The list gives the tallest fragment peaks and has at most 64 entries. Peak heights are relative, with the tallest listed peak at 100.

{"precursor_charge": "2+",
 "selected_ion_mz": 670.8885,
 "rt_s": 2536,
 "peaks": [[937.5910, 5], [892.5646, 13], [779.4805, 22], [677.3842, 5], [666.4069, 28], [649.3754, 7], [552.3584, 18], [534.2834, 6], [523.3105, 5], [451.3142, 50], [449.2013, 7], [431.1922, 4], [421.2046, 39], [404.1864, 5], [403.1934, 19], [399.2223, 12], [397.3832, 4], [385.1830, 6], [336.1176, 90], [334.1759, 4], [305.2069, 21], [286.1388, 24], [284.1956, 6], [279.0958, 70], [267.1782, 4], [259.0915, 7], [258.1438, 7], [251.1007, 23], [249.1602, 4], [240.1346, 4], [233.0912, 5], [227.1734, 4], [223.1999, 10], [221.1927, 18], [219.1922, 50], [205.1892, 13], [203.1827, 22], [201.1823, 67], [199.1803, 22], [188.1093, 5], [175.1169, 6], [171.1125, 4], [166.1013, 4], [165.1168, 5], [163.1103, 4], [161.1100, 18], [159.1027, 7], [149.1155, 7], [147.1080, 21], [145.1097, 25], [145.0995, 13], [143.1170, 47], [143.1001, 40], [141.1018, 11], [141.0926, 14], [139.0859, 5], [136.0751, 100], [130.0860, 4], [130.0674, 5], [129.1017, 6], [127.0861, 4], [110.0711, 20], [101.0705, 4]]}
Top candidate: YDGIILNTK[iTRAQ8plex] (confidence 99%)
Precursor mass error: -2.2 ppm | Intensity explained: 46% | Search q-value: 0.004 | Taxon: Drosophila melanogaster | Precursor neutral mass: 1339.762 Da | Residues the ladder does not order: Y1-D2
Matched peaks:
136.08	Y immonium
251.10	a2
279.10	b2
284.20	internal-GII
286.14	internal-DGI
336.12	b3
399.22	internal-DGII
421.20	a4
431.19	b4-H2O
449.20	b4
451.31	y1
552.36	y2
649.38	y3-NH3
666.41	y3
779.48	y4
892.56	y5

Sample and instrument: Taxon: Drosophila melanogaster. The sample: material: male reproductive system (testis, accessory gland, ejaculatory duct, ejaculatory bulb); extract: TiO2 phosphopeptide enrichment; mixed conditions: Wolbachia wMel-infected and uninfected males, 3 replicates each. Digested with trypsin. Acquired on Q Exactive HF with HCD.